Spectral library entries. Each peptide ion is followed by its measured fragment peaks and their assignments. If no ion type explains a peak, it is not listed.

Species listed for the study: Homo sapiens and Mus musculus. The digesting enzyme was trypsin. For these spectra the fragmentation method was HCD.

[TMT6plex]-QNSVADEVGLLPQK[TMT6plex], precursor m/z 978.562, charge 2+
<pre>
230.17;845 = tag ion
330.23;95 = a1
358.23;216 = b1
376.28;466 = y1
472.27;148 = b2
504.33;75 = y2
531.31;82 = a3
559.30;195 = b3
601.39;1000 = y3
630.37;83 = a4
658.37;194 = b4
714.47;156 = y4
729.41;99 = b5
844.44;291 = b6
884.58;80 = y6
970.05;56 = p-NH3++
973.48;181 = b7
1072.54;93 = b8
1129.57;170 = b9
1130.57;219 = b9 M+1
1242.65;105 = b10
</pre>
Probability: 0.99

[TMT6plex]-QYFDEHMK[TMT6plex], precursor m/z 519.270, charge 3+
<pre>
110.07;538 = immonium H
120.08;135 = immonium F
136.08;59 = immonium Y
230.17;349 = tag ion
249.10;154 = internal EH-H2O
263.10;31 = internal FD
267.11;112 = internal EH
269.11;37 = internal HM
322.69;310 = y3++
330.23;57 = a1
358.23;271 = b1
376.28;625 = y1
378.21;131 = y4-H2O++
387.21;49 = y4++
493.30;50 = a2
507.32;1000 = y2
521.29;256 = b2
525.25;89 = b6++
599.79;35 = y7++
640.37;35 = a3
644.37;117 = y3
668.36;94 = b3
773.41;34 = y4
783.39;706 = b4
884.44;122 = a5
888.44;39 = y5
912.43;391 = b5
</pre>
Probability: 0.99

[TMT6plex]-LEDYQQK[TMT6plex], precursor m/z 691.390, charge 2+
<pre>
230.17;1000 = tag ion
315.26;140 = a1
343.26;169 = b1
376.28;289 = y1
444.30;45 = a2
472.30;145 = b2
504.34;165 = y2
587.33;533 = b3
615.37;44 = y3-NH3
632.39;107 = y3
682.88;100 = p-NH3++
750.39;116 = b4
795.46;256 = y4
850.45;64 = a5
878.45;176 = b5
910.49;141 = y5
1006.51;99 = b6
1039.53;167 = y6
</pre>
Probability: 0.99

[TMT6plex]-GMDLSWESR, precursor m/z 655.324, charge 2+
<pre>
158.09;128 = y1-NH3
159.09;241 = immonium W
175.12;435 = y1
230.17;1000 = tag ion
245.12;134 = y2-NH3
262.15;530 = y2
533.26;514 = b3
733.37;329 = b5
777.38;329 = y6
891.45;92 = a6
919.44;124 = b6
1048.50;109 = b7
1135.51;75 = b8
</pre>
Probability: 0.99

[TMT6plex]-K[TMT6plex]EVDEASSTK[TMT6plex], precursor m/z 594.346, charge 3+
<pre>
230.17;1000 = tag ion
294.22;92 = b1++
358.74;381 = b2++
376.28;544 = y1
408.27;86 = b3++
465.79;913 = b4++
477.32;128 = y2
530.31;331 = b5++
564.35;204 = y3
565.83;147 = b6++
651.39;230 = y4
722.42;207 = y5
851.46;225 = y6
930.56;102 = b4
966.49;174 = y7
</pre>
Probability: 0.99

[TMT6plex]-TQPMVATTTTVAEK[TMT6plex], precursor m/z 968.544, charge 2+
<pre>
229.10;61 = internal PM
230.17;1000 = tag ion
303.22;101 = a1
331.22;367 = b1
376.27;385 = y1
431.28;175 = a2
441.27;73 = b2-H2O
459.28;441 = b2
505.32;138 = y2
576.35;229 = y3
659.37;108 = a4
675.42;88 = y4
687.37;233 = b4
776.47;90 = y5
786.44;166 = b5
857.47;124 = b6
877.51;88 = y6
958.52;65 = b7
978.56;83 = y7
1079.61;78 = y8
1150.65;119 = y9
1477.80;124 = y12
</pre>
Probability: 0.99